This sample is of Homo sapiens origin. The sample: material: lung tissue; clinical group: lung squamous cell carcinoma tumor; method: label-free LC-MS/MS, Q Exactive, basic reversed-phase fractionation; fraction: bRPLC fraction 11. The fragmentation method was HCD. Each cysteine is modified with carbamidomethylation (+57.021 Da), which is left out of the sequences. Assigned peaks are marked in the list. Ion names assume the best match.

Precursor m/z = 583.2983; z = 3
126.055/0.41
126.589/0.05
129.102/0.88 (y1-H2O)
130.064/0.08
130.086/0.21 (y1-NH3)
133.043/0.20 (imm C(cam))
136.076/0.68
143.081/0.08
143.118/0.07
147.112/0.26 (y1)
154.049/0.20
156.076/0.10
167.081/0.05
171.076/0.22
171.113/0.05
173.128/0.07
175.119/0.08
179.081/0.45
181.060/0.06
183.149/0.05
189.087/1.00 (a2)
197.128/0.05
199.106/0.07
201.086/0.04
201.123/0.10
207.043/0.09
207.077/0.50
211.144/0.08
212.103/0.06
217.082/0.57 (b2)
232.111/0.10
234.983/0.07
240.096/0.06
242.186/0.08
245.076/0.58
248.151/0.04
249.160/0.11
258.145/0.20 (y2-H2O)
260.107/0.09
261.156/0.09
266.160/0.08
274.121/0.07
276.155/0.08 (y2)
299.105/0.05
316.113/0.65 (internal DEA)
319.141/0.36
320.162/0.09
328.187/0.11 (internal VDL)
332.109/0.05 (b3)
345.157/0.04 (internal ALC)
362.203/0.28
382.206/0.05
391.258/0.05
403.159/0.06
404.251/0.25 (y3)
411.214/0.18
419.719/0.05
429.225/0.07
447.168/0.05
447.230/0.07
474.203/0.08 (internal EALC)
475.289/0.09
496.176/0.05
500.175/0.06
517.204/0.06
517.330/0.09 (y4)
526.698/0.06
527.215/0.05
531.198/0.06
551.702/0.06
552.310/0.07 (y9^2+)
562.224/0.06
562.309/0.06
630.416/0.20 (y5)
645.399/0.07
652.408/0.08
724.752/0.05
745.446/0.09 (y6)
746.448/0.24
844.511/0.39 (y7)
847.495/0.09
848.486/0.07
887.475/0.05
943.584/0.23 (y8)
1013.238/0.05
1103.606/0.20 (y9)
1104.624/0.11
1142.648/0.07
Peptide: SEDEALCVVDLLKEK (99%)
Elemental formula: C74H126N18O28S | Calculated mass: 1746.8710 Da | Precursor error: +1.2 ppm | Precursor neutral mass: 1746.873 Da | Order not fixed by the main ion series: S1-E2, E4-L6